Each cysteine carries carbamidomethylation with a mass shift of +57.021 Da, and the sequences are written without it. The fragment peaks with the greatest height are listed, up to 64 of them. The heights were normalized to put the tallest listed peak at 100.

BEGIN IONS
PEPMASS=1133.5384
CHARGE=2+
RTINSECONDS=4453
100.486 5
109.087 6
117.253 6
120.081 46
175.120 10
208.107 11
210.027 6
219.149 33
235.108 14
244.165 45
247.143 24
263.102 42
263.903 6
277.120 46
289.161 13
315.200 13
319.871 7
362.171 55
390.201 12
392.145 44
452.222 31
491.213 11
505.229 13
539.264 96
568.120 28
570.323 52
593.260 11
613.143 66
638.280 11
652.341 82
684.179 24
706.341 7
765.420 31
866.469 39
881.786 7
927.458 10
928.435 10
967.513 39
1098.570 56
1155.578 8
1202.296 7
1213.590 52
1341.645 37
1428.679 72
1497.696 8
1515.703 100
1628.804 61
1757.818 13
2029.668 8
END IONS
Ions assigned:
y1 +R: 175.120
y2 +N: 289.161
y3 +Y: 452.222
y4 +S: 539.264
y5 +L: 652.341
y6 +L: 765.420
y7 +T: 866.469
y8 +T: 967.513
y9 +M: 1098.570
y10 +D: 1213.590
y11 +Q: 1341.645
y12 +S: 1428.679
y13 +S: 1515.703
y14 +L: 1628.804
y15 +E: 1757.818
b2 +VF: 247.143
b3 +D: 362.171
b5 +FE: 638.280
y12-NH3^2+: 706.341
y13-H2O: 1497.696
a2: 219.149
internal FD-CO: 235.108
internal FD: 263.102
internal FE: 277.120
internal FEL: 390.201
internal DFE: 392.145
internal DFEL: 505.229
immonium F: 120.081
Likeliest peptide: VFDFELSSQDMTTLLSYNR - high
Modified residues: none | Precursor error: -0.0 ppm

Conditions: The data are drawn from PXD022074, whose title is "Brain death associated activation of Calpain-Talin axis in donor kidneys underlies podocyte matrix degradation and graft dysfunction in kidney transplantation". Species: Homo sapiens. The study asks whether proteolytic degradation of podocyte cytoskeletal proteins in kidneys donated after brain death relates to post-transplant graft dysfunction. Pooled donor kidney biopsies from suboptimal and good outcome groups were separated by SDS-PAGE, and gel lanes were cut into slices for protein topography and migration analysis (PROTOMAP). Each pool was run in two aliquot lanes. The sample: run type: fraction series; material: kidney cortex biopsy, pooled; fraction: gel slice 16. enzyme=trypsin. Recorded on Q Exactive HF.